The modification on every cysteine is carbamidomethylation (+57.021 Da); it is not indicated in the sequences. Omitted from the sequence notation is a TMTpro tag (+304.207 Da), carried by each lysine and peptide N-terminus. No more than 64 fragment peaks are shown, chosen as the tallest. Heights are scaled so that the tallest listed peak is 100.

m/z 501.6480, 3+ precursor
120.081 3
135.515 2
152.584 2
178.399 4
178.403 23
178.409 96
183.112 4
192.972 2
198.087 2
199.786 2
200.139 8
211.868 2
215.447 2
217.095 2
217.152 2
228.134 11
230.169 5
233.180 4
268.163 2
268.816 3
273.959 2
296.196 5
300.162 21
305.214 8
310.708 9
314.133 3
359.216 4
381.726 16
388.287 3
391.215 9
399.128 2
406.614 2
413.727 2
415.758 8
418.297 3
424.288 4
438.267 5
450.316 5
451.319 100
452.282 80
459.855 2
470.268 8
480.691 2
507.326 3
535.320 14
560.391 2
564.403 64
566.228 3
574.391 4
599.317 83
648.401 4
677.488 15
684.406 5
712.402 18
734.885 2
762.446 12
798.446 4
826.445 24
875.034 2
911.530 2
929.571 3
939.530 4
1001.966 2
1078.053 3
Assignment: FM(+15.99)INLLK
Conf.: 0.99
Modified residues: oxidation on M2 | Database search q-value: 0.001 | Protein's organism: Homo sapiens | Measured neutral mass: 1501.922 Da | Order not shown by the fragments: none
Peak labels:
- 120.081: imm. F
- 200.139: int. IN-CO
- 228.134: int. IN
- 305.214: intact tag
- 424.288: a(1)+
- 451.319: y(1)+
- 452.282: b(1)+
- 535.320: b(2)-CH4SO+
- 564.403: y(2)+
- 599.317: b(2)+
- 648.401: b(3)-CH4SO+
- 677.488: y(3)+
- 684.406: a(3)+
- 712.402: b(3)+
- 762.446: b(4)-CH4SO+
- 798.446: a(4)+
- 826.445: b(4)+
- 911.530: a(5)+
- 939.530: b(5)+

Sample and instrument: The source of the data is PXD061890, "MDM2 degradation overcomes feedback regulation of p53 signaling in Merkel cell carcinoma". Taxon: Homo sapiens. Proteins were digested with trypsin. Fragmentation by HCD; spectra measured on Orbitrap Fusion Lumos.